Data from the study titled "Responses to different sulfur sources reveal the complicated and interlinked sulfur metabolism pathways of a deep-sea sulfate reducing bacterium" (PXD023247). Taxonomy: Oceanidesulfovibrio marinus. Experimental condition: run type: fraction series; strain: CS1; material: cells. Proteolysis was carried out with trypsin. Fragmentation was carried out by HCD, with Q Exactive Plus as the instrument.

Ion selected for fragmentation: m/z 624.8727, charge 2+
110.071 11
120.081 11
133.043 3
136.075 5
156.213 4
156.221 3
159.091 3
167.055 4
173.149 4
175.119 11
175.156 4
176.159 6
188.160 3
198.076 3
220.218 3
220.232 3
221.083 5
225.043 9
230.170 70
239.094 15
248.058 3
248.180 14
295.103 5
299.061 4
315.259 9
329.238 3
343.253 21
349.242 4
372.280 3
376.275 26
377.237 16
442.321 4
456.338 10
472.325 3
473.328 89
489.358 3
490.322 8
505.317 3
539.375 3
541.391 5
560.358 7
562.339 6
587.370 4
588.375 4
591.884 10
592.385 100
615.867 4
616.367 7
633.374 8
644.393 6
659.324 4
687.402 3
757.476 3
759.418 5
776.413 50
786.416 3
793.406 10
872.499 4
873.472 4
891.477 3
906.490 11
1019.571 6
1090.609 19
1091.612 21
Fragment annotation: y1 +K(+229.16) (376.275); y2 +P (473.328); y6 (759.418); y7 +I (872.499); b1 +(+229.16)-F (377.237); b2 +I (490.322); b6 (776.413); b7 +P (873.472); a1 (349.242); prec-H2O^2 (615.867); imm(F) (120.081); cleaved tag (230.170)
Proposed sequence: (+229.16)-FIGGGDPK(+229.16)
Confidence: 90%
Modified residues: a TMT 6/10/11-plex tag on the N-terminus and a TMT 6/10/11-plex tag on K8 | Elemental formula: C52[13C]8H95N11[15N]2O15 | Explained intensity: 41% | Cleavages seen: 4 of 7 | Source protein: (Fe-S)-binding protein (DQK91_17340, A0A6P1ZEM3) | Taxon: Oceanidesulfovibrio marinus | Observed mass: 1247.731 Da